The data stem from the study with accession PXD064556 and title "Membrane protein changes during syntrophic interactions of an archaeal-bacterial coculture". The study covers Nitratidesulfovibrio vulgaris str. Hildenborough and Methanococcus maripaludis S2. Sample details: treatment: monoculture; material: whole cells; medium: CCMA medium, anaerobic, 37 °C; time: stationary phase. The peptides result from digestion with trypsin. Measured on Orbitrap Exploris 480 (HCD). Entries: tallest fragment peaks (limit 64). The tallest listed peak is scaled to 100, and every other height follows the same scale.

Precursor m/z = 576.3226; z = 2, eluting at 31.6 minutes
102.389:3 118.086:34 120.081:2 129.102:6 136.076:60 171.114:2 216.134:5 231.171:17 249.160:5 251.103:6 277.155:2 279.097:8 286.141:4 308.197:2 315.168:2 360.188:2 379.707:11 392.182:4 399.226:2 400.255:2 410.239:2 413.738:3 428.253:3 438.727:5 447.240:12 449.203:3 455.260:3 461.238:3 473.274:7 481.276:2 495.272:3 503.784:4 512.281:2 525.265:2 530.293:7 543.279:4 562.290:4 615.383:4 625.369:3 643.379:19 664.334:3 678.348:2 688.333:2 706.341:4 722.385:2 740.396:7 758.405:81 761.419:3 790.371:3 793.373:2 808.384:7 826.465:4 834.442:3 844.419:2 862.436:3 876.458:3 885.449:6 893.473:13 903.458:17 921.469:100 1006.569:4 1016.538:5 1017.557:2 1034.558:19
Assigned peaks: 118.086 y1; 136.076 Imm-Y; 171.114 internal-LG; 216.134 b2; 231.171 y2; 249.160 internal-YI-CO; 251.103 internal-DY-CO; 277.155 internal-YI; 279.097 internal-DY; 286.141 internal-GID; 315.168 internal-GSLG; 360.188 b4; 379.707 b8++; 392.182 internal-IDY; 399.226 internal-LGID; 449.203 internal-GIDY; 455.260 b5-H2O; 461.238 b9++; 473.274 b5; 512.281 b6-H2O; 530.293 b6; 615.383 a7; 625.369 b7-H2O; 643.379 b7; 740.396 b8-H2O; 758.405 b8; 893.473 a9; 903.458 b9-H2O; 921.469 b9; 1016.538 b10-H2O; 1034.558 b10
Candidates, best first:
* SKGSLGIDYIV: very strong
Modified residues: none
Chemical formula: C52H86N12O17
Calculated monoisotopic mass: 1150.6234 Da
Mass error: +6.3 ppm
Intensity explained: 81%
Backbone bonds with an ion: 8 of 10
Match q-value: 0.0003
Stretches of unproven order: S1-K2, G3-S4